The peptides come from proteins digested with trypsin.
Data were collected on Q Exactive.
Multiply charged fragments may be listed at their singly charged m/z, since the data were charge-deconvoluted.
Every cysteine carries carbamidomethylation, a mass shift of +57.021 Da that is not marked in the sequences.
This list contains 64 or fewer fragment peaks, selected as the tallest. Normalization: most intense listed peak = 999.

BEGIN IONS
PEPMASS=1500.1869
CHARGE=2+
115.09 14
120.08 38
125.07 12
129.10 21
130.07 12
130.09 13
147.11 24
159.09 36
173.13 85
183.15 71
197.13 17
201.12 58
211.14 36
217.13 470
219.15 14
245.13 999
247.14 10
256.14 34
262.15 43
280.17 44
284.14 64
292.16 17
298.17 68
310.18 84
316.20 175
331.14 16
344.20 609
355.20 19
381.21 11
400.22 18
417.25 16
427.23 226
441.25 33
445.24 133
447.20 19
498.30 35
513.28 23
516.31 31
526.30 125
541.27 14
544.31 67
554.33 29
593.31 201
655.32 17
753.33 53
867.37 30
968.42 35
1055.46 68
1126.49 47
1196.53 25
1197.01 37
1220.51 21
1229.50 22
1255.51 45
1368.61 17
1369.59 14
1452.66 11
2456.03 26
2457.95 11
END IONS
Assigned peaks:
147.11,y(1) +K
310.18,y(2) +Y
593.31,y(4) +PW
753.33,y(5) +C
867.37,y(6) +N
968.42,y(7) +T
1055.46,y(8) +S
1126.49,y(9) +A
1368.61,y(11) +IE
2456.03,y(21)
201.12,b(2) +TV
298.17,b(3) +P
445.24,b(4) +F
544.31,b(5) +V
129.10,y(1)-H2O
130.09,y(1)-NH3
292.16,y(2)-H2O
280.17,b(3)-H2O
427.23,b(4)-H2O
526.30,b(5)-H2O
173.13,a(2)
417.25,a(4)
516.31,a(5)
331.14,SGW internal
344.20,VPF internal
355.20,PISG internal
441.25,PFVP internal
447.20,PWY internal
541.27,PISGW internal
554.33,PFVPI internal
120.08,F immonium
159.09,W immonium
Shortlist: {"TVPFVPISGWNGDNM[+15.9949]IEASTNCPWYK": 0.98}
Formula: C135H195N33O41S2; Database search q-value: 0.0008